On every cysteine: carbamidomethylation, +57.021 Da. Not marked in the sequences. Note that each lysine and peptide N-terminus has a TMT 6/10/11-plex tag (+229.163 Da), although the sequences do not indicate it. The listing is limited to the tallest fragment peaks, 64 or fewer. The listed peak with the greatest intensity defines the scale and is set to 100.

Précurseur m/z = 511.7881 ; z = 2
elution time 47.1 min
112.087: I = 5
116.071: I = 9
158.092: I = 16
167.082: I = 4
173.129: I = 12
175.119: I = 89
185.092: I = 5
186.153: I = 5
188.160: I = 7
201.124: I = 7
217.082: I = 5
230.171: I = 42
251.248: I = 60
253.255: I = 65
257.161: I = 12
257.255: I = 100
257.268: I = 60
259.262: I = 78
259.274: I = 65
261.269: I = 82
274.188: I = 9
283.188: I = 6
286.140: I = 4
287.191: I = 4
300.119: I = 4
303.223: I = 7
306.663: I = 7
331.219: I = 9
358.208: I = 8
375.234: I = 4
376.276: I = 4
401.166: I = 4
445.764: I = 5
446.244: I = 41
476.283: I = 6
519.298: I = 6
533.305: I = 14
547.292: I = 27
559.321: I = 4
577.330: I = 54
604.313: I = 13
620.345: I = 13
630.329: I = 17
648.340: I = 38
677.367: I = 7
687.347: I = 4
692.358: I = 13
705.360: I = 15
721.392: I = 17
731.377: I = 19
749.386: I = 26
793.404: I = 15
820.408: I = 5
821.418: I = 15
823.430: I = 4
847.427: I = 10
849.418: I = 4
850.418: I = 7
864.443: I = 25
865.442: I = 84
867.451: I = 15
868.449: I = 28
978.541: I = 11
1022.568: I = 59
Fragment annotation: 175.119 -> y1+, 274.188 -> y2+, 375.234 -> y3+, 476.283 -> y4+, 577.330 -> y5+, 692.358 -> y6+, 331.219 -> b1+, 446.244 -> b2+, 547.292 -> b3+, 648.340 -> b4+, 749.386 -> b5+, 158.092 -> y1-NH3+, 257.161 -> y2-NH3+, 358.208 -> y3-NH3+, 559.321 -> y5-H2O+, 630.329 -> b4-H2O+, 731.377 -> b5-H2O+, 303.223 -> a1+, 519.298 -> a3+, 620.345 -> a4+, 721.392 -> a5+, 1022.568 -> prec+, 112.087 -> immonium R-NH3, 230.171 -> whole tag
Potential peptides:
1) TDTTTVR, high
Formula: C39[13C]4H76N11[15N]O16
Theoretical neutral mass: 1021.5607 Da
Precursor mass error: +0.9 ppm
Intensity explained: 38%
Bond coverage: 6 of 6
Protein's organism: Mytilus galloprovincialis
Measured neutral mass: 1021.562 Da

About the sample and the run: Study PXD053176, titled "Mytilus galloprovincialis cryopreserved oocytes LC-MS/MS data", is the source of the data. The sample analysed here came from Mytilus galloprovincialis. Recorded for this sample: material: oocytes; multiplexed conditions: seawater control, DMSO 1.5 M, ethylene glycol 1.5 M, each cryoprotectant with flash freezing or monitored slow freezing; fraction: 1. Proteins were proteolysed with trypsin. MS used: LTQ Orbitrap Elite.